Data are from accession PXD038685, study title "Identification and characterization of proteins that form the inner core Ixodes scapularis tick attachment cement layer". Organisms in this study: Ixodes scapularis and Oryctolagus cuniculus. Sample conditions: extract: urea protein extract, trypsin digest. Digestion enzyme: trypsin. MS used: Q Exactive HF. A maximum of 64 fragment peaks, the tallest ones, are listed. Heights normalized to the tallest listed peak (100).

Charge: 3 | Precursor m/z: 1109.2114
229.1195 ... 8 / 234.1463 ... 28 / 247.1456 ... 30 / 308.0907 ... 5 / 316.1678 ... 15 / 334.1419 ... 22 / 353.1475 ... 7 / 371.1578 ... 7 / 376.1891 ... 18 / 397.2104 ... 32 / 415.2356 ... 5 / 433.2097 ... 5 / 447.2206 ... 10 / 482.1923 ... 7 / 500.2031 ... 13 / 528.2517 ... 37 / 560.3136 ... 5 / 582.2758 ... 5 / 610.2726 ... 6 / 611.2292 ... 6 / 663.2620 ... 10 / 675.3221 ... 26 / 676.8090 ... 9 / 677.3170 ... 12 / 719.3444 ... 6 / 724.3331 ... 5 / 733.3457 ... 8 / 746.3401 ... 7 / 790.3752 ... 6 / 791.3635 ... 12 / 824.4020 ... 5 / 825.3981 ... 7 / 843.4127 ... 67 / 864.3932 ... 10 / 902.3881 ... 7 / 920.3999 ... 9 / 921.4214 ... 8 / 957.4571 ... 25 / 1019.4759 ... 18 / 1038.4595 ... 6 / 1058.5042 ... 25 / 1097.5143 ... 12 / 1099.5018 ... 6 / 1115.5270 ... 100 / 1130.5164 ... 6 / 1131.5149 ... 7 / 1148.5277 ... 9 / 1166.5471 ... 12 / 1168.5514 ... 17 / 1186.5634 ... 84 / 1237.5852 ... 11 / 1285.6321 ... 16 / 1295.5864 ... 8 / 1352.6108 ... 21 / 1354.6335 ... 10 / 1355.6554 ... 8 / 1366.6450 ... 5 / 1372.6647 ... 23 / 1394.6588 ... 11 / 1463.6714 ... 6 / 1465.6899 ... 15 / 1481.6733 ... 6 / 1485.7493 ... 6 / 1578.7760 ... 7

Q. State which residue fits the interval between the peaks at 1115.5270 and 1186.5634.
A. The match is alanine (A): gap 71.0364, residue mass 71.0371.

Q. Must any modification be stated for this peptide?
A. Modifications to report: none.

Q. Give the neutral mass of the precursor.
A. From (m/z − 1.00728) × 3 we get 3324.612 Da.

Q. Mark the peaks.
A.
234.1463 → y2+ +SK
397.2104 → y3+ +Y
528.2517 → y4+ +M
675.3221 → y5+ +F
843.4127 → y7+ +PA
957.4571 → y8+ +N
1058.5042 → y9+ +T
1115.5270 → y10+ +G
1186.5634 → y11+ +A
1285.6321 → y12+ +V
1372.6647 → y13+ +S
1485.7493 → y14+ +L
247.1456 → b2+ +FV
376.1891 → b3+ +E
746.3401 → b7+
1166.5471 → b10+ +EYK
1295.5864 → b11+ +E
1394.6588 → b12+ +V
864.3932 → b15++ +FAD
825.3981 → y7-H2O+
1097.5143 → y10-H2O+
1168.5514 → y11-H2O+
1148.5277 → b10-H2O+
229.1195 → internal VE
316.1678 → internal PAF
334.1419 → internal FAD
371.1578 → internal EPGS
433.2097 → internal VFAD
500.2031 → internal PGSEE
610.2726 → internal PAFMY
663.2620 → internal PGSEEY

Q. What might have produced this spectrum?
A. FVEPGSEEYKEVFADLLSVAGTNPAFMYSK, 0.98

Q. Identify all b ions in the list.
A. b2, b3, b7, b10, b11, b12 and b15.

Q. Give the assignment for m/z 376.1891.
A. m/z 376.1891 represents b3+, namely the first 3 residues (FVE), charge 1+.

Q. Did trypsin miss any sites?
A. 1, located after K10.